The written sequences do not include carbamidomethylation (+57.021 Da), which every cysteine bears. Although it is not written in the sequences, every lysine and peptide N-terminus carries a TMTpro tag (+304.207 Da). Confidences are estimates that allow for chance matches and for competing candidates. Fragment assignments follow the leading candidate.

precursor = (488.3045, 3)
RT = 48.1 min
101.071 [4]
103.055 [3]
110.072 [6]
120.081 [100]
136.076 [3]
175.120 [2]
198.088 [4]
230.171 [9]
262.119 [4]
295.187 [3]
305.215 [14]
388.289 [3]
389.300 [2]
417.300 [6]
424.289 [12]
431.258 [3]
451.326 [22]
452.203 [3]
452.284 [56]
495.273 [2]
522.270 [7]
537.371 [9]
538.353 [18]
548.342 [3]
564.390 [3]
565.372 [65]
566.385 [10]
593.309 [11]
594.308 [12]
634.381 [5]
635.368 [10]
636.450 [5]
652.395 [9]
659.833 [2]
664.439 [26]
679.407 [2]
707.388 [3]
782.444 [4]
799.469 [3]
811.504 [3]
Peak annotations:
451.326: y1 +K
538.353: y2 +S
652.395: y3 +N
799.469: y4 +F
452.284: b1 +F
565.372: b2 +L
664.439: b3 +V
811.504: b4 +F
634.381: y3-H2O
635.368: y3-NH3
782.444: y4-NH3
424.289: a1
537.371: a2
636.450: a3
262.119: FN internal
120.081: imm F
305.215: cleaved tag
Candidate: FLVFNSK
Confidence in the match: 65%
Could also be: FIVFNSK [30%]
The I/L forms fit the peaks equally well.
Measured neutral mass: 1461.892 Da

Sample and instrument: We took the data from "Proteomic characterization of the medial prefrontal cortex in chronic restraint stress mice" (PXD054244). The biological source of the sample is Mus musculus. Sample details: material: medial prefrontal cortex. Cleaved with trypsin. Acquired on Orbitrap Fusion Lumos.